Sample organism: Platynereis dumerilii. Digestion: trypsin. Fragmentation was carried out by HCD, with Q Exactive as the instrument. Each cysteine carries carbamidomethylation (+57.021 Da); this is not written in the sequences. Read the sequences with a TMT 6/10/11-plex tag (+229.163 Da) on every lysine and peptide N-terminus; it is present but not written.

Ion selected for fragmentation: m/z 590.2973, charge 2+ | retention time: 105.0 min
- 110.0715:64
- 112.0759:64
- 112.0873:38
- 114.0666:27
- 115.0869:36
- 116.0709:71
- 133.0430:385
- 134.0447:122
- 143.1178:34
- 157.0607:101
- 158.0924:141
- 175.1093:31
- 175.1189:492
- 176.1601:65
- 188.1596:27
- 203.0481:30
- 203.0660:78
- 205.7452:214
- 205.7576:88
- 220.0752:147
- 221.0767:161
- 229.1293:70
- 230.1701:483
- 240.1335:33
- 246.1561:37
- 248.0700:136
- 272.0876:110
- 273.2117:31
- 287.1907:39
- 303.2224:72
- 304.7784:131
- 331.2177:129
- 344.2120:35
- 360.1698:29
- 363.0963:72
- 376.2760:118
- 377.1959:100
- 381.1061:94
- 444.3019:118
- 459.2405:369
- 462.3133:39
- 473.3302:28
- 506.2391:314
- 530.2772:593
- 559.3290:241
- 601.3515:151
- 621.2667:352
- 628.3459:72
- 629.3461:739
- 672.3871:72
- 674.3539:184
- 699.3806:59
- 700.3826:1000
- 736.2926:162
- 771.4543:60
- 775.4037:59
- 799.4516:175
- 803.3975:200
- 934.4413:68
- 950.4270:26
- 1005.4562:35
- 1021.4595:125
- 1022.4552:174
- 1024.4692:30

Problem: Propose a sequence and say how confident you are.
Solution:
1. TLN[Deamidated]DEMAR (prob. 0.99)

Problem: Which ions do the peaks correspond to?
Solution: [(112.09, "imm R-NH3"), (158.09, "y1-NH3"), (175.12, "y1"), (229.13, "y2-NH3"), (230.17, "cleaved tag"), (246.16, "y2"), (303.22, "a1"), (331.22, "b1"), (360.17, "y3-NH3"), (377.20, "y3"), (444.30, "b2"), (506.24, "y4"), (559.33, "b3"), (621.27, "y5"), (674.35, "b4"), (736.29, "y6"), (775.40, "a5"), (803.40, "b5"), (934.44, "b6")]

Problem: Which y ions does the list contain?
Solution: y1, y2, y3, y4, y5 and y6.

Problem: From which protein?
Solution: Myosin (A0A023PPQ5), residues 976 to 983.